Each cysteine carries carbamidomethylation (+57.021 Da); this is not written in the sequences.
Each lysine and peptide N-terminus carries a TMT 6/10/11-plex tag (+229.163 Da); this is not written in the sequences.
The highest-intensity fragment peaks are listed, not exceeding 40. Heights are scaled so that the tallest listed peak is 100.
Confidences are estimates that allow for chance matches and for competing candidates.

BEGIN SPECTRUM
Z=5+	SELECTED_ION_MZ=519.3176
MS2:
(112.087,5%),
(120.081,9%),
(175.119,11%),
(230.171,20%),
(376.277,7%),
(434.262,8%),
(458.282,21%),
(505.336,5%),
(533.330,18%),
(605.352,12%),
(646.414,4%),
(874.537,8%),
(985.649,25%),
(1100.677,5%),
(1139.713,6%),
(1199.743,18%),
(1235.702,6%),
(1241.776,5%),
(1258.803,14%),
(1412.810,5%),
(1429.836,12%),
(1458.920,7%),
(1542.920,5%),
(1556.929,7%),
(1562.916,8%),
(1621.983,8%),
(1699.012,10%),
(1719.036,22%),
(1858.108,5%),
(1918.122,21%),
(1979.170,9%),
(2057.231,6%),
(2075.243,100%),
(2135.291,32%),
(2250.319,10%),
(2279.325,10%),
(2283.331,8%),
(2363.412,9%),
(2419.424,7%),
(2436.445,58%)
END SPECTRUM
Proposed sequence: LDFLRPYTVPNKKGTR
Estimated probability: 99%
Chemical formula: C111[13C]12H201N28[15N]3O29
Theoretical neutral mass: 2591.5520 Da
Intensity explained: 34%
Cleavages seen: 9 of 15
Protein match: Proteasome subunit beta type-7 (PSMB7, Q99436)
Position in protein: 226-241
Protein's organism: Homo sapiens
Observed mass: 2591.552 Da
Residues whose order the peaks leave open: L4-R5, P10-T15
Peak assignments:
mz,ion
175.12,y1
1258.80,y7
1458.92,y9
1621.98,y10
1719.04,y11
2135.29,y14
2250.32,y15
458.28,b2
605.35,b3
874.54,b5
1235.70,b8
1241.78,y7-NH3
1858.11,y12-NH3
112.09,imm(R-NH3)
120.08,imm(F)
230.17,whole tag

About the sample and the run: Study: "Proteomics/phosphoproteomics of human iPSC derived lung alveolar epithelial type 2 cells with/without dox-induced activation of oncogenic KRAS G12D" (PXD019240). The sample was sourced from Homo sapiens. Sample details: strain: iPSC line with NKX2-1 GFP and SFTPC tdTomato reporters; material: iPSC-derived alveolar epithelial type 2 cells; genotype: doxycycline-inducible KRAS G12D in AAVS1; extract: whole proteome; tmt mix: doxycycline vs vehicle. Enzyme: trypsin. Spectra were acquired on Q Exactive HF-X. These are deconvoluted peaks, so an ion of higher charge, the precursor included, can appear at its 1+ m/z.